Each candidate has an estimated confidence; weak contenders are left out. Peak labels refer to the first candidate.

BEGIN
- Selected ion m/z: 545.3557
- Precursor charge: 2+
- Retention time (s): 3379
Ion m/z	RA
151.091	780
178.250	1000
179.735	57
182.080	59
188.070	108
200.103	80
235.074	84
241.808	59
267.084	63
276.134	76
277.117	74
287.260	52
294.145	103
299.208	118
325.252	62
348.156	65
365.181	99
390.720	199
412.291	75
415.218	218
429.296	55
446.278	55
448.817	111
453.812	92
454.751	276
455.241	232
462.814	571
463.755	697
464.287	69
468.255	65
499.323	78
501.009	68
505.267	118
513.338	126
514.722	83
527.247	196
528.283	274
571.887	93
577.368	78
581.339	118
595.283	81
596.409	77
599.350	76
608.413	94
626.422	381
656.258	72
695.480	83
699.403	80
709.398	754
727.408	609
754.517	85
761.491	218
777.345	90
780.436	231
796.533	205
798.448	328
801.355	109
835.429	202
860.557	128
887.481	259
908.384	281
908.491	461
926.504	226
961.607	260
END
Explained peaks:
y4	464.287
y5 +I	577.368
y7 +AL	761.491
y8 +V	860.557
y9 +T	961.607
b5	513.338
b6 +I	626.422
b7 +K	754.517
b9^2 +AV	462.814
y4-H2O	446.278
b6-H2O	608.413
b9-H2O^2	453.812
Hits:
* KTVALIKAVF (firm)
Mods: none
Monoisotopic mass: 1088.6958 Da
Mass error: +1.0 ppm
Intensity explained: 18%
Precursor neutral mass: 1088.697 Da
Order not fixed by the main ion series: A4-L5, A8-V9
Probably mixed in: ESLRIQAQF, 2+, precursor 546.30. Ions: y2 294.145, y3 365.181, b5 599.350, b6 727.408, b7 798.448, b8 926.504

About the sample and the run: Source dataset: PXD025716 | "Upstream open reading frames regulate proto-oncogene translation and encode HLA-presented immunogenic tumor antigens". The sample was obtained from Homo sapiens. The sample: material: CD34-enriched hematopoietic progenitor cells from mobilized blood; clinical group: benign (no hematological malignancy); extract: HLA class I peptides (W6/32 immunoaffinity); method: nano-LC-MS/MS, Orbitrap Fusion Lumos, CID, positive. No protease digestion was performed before the peptides were measured. The data were collected using CID fragmentation.